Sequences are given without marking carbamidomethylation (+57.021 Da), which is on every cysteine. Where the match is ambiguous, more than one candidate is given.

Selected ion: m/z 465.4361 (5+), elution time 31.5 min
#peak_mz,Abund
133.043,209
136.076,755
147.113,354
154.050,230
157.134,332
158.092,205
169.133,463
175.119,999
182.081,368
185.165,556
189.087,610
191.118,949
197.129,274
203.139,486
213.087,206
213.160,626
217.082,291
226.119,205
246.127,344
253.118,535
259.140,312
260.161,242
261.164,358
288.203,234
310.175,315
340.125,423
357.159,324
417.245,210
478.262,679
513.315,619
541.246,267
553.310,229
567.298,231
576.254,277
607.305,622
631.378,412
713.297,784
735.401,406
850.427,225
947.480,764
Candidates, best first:
- IAFSDHVHPVCLPDKETTTR - fairly high
Formula: C101H159N29O32S
Matched intensity: 34%
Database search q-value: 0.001
Source protein: Prothrombin (F2, F7BFJ1)
Residues: 472-491
Taxon: Equus caballus
Termini: one end was not made by the enzyme
Fragment ions: 175.12 is y1, 947.48 is y8, 478.26 is y4, 607.31 is y5, 340.13 is int(SDH), 735.40 is y6, 157.13 is a2, 357.16 is int(PVC), 259.14 is y2-NH3, 567.30 is int(PVCLP), 850.43 is y7, 133.04 is immonium C(cam), 158.09 is y1-NH3

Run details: Derived from Equus caballus. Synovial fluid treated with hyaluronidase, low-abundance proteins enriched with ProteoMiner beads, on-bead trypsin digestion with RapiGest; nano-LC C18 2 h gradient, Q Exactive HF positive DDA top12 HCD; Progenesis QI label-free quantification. Digestion was done with trypsin.